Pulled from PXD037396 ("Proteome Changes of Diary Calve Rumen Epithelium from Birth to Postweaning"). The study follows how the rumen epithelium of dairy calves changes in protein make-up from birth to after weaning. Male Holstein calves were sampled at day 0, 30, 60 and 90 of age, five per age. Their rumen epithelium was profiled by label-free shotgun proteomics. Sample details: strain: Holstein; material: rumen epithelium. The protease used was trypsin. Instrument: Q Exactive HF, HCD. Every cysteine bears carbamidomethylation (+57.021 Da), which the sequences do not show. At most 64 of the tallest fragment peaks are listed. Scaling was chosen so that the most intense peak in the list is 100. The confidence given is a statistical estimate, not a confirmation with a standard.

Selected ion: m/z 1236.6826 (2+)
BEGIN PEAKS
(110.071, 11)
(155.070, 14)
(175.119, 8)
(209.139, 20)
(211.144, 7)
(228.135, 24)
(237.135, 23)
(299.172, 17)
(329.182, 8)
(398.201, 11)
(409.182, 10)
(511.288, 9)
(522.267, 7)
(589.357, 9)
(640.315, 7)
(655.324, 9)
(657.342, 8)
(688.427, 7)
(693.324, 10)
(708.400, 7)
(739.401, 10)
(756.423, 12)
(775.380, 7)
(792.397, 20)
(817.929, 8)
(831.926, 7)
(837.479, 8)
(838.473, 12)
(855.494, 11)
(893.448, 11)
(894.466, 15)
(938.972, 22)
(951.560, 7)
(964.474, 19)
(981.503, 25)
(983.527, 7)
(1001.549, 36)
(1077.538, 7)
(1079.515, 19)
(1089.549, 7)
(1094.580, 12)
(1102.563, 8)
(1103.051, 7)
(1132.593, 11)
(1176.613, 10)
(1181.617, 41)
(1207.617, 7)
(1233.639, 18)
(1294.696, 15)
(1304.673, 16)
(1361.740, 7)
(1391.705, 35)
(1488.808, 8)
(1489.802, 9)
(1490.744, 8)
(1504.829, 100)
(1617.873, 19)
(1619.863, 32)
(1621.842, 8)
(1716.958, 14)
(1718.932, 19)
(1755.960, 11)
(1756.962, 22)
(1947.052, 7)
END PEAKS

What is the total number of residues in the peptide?
It has 23 residues.

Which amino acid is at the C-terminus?
K (lysine).

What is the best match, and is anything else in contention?
LNTSIQVVLLSATMPTDVLEVTK
P(correct): 0.99
Runners-up: n/a

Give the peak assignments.
b2 228.135 | b3 329.182 | b4-18 398.201 | b5-18 511.288 | y5 589.357 | y6 688.427 | b7-17 739.401 | b7 756.423 | b8-18 837.479 | b8-17 838.473 | b8 855.494 | b9-17 951.560 | y9-18 983.527 | y9 1001.549 | y10 1132.593 | y11 1233.639 | y12 1304.673 | y13 1391.705 | y15 1617.873 | y16 1716.958